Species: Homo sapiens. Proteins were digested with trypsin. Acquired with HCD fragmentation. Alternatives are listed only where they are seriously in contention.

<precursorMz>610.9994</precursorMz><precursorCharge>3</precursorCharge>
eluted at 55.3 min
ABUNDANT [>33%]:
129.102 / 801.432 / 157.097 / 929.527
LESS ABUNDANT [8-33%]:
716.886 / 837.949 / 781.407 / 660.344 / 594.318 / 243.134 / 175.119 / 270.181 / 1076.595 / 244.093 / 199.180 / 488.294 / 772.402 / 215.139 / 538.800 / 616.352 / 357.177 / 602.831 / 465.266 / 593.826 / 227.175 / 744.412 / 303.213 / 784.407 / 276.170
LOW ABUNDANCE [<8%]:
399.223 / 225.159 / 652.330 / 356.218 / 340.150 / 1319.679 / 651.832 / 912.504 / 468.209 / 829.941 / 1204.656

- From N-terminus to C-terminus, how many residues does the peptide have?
  15 residues.

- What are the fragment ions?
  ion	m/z
a1+	129.102
b1+	157.097
y1+	175.119
LE-CO internal	215.139
LE internal	243.134
DQ internal	244.093
b2+	270.181
FK internal	276.170
y2+	303.213
LEL internal	356.218
LDQ internal	357.177
b3+	399.223
y8++	465.266
y4+	488.294
y9++	538.800
y10-NH3++	594.318
y10++	602.831
y5+	616.352
y11-NH3++	651.832
y11-NH3++ isotope	652.330
y11++	660.344
y12++	716.886
y6+	744.412
y13-H2O++	772.402
y13++	781.407
y7-NH3+	784.407
y7+	801.432
y14++	837.949
y8-NH3+	912.504
y8+	929.527
y9+	1076.595
y10+	1204.656
y11+	1319.679

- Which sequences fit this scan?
  [+43.0058]-ILELDQFKGQQGQKR - 0.99

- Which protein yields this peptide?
  X-ray repair cross-complementing protein 6 (XRCC6, P12956), residues 116 to 130.

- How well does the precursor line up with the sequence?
  The theoretical m/z is 610.9989, which gives an error of +0.9 ppm.

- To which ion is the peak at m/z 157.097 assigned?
  m/z 157.097 is b1+: the first residue (I), charge 1+.

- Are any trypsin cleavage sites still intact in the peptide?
  2, after K8 and K14.